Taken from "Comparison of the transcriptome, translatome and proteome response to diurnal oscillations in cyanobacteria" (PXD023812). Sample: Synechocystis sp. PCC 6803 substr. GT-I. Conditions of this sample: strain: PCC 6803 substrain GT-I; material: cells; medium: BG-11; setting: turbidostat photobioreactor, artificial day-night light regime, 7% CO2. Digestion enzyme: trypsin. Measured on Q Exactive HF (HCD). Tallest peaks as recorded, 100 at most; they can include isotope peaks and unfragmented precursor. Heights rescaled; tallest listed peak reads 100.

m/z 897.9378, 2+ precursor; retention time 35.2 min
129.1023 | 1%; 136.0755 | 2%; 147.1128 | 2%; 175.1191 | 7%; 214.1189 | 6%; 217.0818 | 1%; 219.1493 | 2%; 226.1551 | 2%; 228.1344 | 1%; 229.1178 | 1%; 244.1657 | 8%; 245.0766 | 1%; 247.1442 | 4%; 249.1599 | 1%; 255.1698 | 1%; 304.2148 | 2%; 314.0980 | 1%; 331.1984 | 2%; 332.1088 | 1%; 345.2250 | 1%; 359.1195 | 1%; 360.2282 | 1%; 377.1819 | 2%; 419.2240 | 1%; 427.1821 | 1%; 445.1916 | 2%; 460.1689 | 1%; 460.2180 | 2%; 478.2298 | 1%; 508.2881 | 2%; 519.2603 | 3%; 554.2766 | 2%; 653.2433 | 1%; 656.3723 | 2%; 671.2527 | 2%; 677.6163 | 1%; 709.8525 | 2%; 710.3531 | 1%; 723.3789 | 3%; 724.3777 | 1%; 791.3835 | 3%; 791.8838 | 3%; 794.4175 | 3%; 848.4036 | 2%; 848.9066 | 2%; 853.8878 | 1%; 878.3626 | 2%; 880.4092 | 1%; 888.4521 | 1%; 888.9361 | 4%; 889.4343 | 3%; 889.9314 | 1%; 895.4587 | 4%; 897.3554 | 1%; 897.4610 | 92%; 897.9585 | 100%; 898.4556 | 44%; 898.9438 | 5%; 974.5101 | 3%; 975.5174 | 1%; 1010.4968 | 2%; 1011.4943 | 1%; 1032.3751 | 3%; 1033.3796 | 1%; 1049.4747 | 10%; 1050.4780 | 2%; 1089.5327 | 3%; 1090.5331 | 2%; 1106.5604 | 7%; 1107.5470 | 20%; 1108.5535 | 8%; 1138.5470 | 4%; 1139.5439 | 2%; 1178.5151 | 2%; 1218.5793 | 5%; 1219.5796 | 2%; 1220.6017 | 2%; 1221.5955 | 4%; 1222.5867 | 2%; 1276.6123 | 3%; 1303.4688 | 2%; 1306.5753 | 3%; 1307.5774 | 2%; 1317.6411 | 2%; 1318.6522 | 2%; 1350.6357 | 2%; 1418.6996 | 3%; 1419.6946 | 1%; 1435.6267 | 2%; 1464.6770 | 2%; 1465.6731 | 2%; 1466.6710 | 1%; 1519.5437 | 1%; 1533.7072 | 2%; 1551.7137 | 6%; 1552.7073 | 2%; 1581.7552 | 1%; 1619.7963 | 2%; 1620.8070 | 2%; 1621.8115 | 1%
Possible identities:
- VNYTVEDIRADGMSPK (99%)
Matched intensity: 20%
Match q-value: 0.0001
Protein's organism: Synechocystis sp.
Measured neutral mass: 1793.861 Da
Peak labels: 147.1128: y1, 244.1657: y2, 331.1984: y3, 519.2603: y5, 974.5101: y9, 1089.5327: y10, 1218.5793: y11, 1317.6411: y12, 1418.6996: y13, 709.8525: y13++, 1581.7552: y14, 791.3835: y14++, 848.4036: y15++, 214.1189: b2, 377.1819: b3, 478.2298: b4, 1276.6123: b11, 1464.6770: b13, 1551.7137: b14, 129.1023: y1-H2O, 226.1551: y2-H2O, 460.2180: b4-H2O, 1533.7072: b14-H2O, 888.9361: precursor-H2O++, 445.1916: int TVED, 136.0755: Imm-Y, 710.3531: y13++ M+1, 791.8838: y14++ M+1, 848.9066: y15++ M+1, 889.4343: precursor-H2O++ M+1, 889.9314: precursor-H2O++ M+2, 975.5174: y9 M+1, 1090.5331: y10 M+1, 1219.5796: y11 M+1, 1318.6522: y12 M+1, 1419.6946: y13 M+1, 1465.6731: b13 M+1, 1466.6710: b13 M+2, 1552.7073: b14 M+1
Likely also present: VFLEGAEPSTTEDGSQK, 2+, precursor 897.92. Ions: 247.1442: b2, 360.2282: b3, 419.2240: y4, 1049.4747: y10, 1178.5151: y11, 1306.5753: y13, 1435.6267: y14